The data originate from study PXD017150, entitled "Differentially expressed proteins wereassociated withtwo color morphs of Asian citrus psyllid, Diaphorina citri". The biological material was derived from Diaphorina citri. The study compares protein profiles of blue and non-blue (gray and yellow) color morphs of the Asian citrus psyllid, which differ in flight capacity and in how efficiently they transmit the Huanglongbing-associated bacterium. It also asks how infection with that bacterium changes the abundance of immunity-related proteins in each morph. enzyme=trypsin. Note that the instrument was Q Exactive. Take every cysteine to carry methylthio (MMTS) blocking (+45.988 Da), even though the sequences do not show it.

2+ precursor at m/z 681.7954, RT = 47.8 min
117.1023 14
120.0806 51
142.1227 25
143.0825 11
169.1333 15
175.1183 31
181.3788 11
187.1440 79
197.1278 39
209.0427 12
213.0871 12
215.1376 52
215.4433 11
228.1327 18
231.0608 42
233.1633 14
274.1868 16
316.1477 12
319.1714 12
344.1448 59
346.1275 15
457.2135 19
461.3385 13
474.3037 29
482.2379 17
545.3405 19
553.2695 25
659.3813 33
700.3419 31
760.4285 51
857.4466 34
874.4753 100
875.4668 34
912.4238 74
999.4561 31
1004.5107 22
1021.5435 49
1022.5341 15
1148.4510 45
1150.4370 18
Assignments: 187.1440 [a2]; 912.4238 [y8]; 215.1376 [b2]; 120.0806 [immonium F]; 1148.4510 [y10]; 197.1278 [b2-H2O]; 175.1183 [y1]; 700.3419 [y6]; 999.4561 [y9]; 553.2695 [y5]; 482.2379 [y4]; 346.1275 [b3-H2O]; 213.0871 [internal PD]; 319.1714 [y3]
Suggested sequence: LTCSPDFAYGSR - high, 99%
Monoisotopic mass: 1361.5744 Da
Precursor error: +1.3 ppm
Share of listed intensity explained: 42%
Bond coverage: 8 of 11
Observed mass: 1361.576 Da
Stretches of unproven order: L1-T2, P5-D6, G10-S11